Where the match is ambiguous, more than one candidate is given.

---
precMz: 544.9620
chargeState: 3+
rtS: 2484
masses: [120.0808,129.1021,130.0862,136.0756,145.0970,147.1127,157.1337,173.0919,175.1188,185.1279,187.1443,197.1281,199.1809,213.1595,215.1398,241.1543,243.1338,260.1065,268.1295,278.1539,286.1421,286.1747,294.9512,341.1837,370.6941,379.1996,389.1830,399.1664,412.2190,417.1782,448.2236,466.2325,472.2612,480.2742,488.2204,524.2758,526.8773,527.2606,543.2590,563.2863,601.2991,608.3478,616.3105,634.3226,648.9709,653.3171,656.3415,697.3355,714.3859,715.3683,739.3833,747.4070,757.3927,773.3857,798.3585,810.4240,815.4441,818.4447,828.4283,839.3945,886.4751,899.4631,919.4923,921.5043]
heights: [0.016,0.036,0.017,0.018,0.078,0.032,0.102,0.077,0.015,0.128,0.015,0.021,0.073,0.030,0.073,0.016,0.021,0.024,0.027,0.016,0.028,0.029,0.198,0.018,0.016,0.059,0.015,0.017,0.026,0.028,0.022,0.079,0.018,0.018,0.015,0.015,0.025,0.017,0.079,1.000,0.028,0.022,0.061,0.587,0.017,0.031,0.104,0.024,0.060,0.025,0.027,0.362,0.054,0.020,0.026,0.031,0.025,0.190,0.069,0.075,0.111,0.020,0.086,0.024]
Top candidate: [Acetyl]-MQKEIITLAPSTMK 0.95
Molecular formula: C71H125N17O22S2
Monoisotopic mass: 1631.8627 Da
Mass error: +0.9 ppm
Matched intensity: 62%
From protein: Beta-actin-like protein 2 (ACTBL2, Q562R1)
Position in protein: 314-327
Taxon: Homo sapiens
Precursor neutral mass: 1631.864 Da
Order taken from the database: M1-T7
Labelled peaks:
563.2863,y5
634.3226,y6
747.4070,y7
185.1279,internal-LA
886.4751,b7
157.1337,internal-LA-CO
466.2325,y4
215.1398,internal-IT
616.3105,y6-H2O
379.1996,y3
129.1021,y1-H2O
147.1127,y1
286.1747,internal-TLA
286.1421,internal-PST
417.1782,internal-PSTM
268.1295,internal-PST-H2O
448.2236,y4-H2O
243.1338,internal-EI
197.1281,internal-IT-H2O
130.0862,y1-NH3
278.1539,y2
187.1443,internal-IT-CO

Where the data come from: The sample is from Homo sapiens. Proteins were proteolysed with trypsin. Dissociation method: HCD.